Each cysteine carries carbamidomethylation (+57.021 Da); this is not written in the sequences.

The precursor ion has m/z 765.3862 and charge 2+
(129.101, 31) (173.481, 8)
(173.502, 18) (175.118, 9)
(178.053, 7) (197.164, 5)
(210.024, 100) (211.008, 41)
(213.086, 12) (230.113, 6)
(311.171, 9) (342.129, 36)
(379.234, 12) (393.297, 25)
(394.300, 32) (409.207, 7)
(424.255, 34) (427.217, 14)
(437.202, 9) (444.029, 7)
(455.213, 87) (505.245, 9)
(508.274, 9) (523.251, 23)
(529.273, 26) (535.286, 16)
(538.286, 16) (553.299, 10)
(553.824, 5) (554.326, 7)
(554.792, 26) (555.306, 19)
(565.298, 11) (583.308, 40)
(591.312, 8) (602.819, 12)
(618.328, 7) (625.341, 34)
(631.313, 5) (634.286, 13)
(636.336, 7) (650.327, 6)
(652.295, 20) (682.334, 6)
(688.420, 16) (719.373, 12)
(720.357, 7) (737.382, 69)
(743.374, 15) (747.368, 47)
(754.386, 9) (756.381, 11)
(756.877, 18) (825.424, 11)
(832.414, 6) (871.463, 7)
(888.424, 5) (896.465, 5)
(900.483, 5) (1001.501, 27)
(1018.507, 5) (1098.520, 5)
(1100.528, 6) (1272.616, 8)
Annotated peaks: y1 = 175.118 | y6 = 631.313 | y8 = 888.424 | y9 = 1001.501 | y12 = 1272.616 | b5 = 529.273 | b10 = 1100.528 | y10-18 = 1098.520 | precursor-18(2+) = 756.381 | precursor-17(2+) = 756.877
Proposed sequence: TRGVDLQESNPASR, 90%
Molecular formula: C61H104N22O24; Calculated monoisotopic mass: 1528.7594 Da; Explained intensity: 11%; Cleavages seen: 6 of 13; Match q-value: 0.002; Protein: Ras-related protein Rab-5C (Rab5c, P35278); Measured neutral mass: 1528.758 Da

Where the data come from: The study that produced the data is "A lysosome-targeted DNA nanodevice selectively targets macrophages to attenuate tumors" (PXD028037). Biological source: Mus musculus. The peptides result from digestion with trypsin. The measurements used Orbitrap Fusion Lumos as the mass spectrometer and HCD for fragmentation.